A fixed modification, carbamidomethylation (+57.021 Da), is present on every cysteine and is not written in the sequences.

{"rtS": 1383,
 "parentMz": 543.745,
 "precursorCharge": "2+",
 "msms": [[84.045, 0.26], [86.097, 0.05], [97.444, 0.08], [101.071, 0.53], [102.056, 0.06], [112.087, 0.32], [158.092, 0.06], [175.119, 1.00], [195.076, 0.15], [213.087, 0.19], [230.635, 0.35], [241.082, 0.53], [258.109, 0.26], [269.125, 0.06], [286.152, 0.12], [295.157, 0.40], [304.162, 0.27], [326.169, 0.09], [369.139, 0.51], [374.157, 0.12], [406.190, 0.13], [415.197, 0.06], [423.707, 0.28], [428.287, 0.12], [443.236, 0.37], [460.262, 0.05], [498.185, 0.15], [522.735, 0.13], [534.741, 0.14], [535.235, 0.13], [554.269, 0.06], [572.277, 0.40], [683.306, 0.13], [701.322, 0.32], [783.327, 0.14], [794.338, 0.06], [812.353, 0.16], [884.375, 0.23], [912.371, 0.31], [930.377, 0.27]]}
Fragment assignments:
  175.119 y1
  304.162 y2
  460.262 y3
  295.157 y4^2+
  423.707 y6^2+
  241.082 b2
  369.139 b3
  498.185 b4
  783.327 b6
  912.371 b7
  158.092 y1-17
  286.152 y2-18
  443.236 y3-17
  572.277 y4-17
  701.322 y5-17
  415.197 y6-17^2+
  84.045 a1
  213.087 a2
  884.375 a7
  534.741 precursor-18^2+
  535.235 precursor-17^2+
  258.109 int(EQ)
  101.071 Q immonium
  102.056 E immonium
  112.087 R-17 immonium
Peptide: [Gln->pyro-Glu]-QEQEERER
Probability correct: 99%
Theoretical neutral mass: 1085.4738 Da | Matched intensity: 78% | Bond coverage: 6 of 7 | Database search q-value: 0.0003 | Protein: Drebrin (Dbn1, Q9QXS6) | Position in protein: 216-223 | Order not shown by the fragments: Q1-E2

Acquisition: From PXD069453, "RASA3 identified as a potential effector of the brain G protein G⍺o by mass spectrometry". The material is from Mus musculus. Sample conditions: material: whole brain lysate immunoprecipitate; treatment: anti-Gαo IP, GTPγS; dose: 100 µM nucleotide; extract: gel plug in-gel tryptic digest. The proteins had been digested by trypsin. The peptide ions were fragmented by HCD; the mass spectrometer was Q Exactive Plus.